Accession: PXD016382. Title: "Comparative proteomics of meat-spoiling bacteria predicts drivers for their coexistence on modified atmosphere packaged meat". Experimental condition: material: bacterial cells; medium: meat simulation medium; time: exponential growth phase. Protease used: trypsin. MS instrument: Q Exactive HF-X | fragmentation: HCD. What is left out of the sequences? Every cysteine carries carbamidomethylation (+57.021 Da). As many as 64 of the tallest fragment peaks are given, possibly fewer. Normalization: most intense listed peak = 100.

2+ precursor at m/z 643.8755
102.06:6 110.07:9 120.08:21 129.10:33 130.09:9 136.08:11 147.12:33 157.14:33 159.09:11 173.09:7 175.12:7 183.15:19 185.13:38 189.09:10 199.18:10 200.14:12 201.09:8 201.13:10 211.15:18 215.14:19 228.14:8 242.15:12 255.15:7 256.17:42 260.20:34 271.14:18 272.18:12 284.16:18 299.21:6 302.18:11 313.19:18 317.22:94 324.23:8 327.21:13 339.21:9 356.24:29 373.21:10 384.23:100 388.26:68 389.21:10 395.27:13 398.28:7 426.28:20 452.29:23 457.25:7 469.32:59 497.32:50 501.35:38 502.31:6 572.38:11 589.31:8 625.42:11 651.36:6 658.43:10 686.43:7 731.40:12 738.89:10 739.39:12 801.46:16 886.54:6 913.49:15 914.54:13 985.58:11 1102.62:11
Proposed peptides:
* TSLAIDAIINQK (fairly high)
Modifications: none | Elemental formula: C56H99N15O19 | Bonds covered: 7 of 11 | Observed mass: 1285.736 Da
What each peak is: 147.12 y1, 502.31 y4, 686.43 y6, 801.46 y7, 914.54 y8, 985.58 y9, 189.09 b2, 302.18 b3, 373.21 b4, 129.10 y1-H2O, 130.09 y1-NH3, 284.16 b3-H2O